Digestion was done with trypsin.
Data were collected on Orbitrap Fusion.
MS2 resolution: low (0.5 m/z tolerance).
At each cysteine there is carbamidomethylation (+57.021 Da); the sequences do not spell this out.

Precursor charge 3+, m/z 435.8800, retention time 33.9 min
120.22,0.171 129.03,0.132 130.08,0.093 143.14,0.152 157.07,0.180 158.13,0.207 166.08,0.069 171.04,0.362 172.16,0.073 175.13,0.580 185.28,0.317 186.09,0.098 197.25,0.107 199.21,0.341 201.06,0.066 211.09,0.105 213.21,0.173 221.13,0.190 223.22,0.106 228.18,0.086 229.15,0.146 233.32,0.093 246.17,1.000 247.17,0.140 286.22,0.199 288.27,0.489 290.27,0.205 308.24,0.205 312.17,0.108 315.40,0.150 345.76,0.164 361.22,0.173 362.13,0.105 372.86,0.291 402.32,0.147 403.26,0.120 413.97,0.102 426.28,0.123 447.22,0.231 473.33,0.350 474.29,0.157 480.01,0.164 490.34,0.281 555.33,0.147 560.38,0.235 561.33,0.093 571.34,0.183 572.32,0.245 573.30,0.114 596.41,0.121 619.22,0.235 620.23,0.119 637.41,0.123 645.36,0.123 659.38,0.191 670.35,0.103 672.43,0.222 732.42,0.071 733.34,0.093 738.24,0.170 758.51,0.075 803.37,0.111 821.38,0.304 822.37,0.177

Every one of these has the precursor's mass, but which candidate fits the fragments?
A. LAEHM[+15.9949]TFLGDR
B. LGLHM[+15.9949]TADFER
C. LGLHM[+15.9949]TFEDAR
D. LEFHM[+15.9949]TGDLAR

Best fit: C
Looking at matched b and y ions, we get 6 for A, 6 for B, 10 for C and 4 for D.

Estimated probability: 99%
Fragment matches:
246.17  y2
175.13  y1
171.04  b2
473.33  b8++
490.34  y4
158.13  y1-NH3
361.22  y3
120.22  F immonium
738.24  y6
143.14  a2
229.15  y2-NH3
637.41  y5
228.18  y2-H2O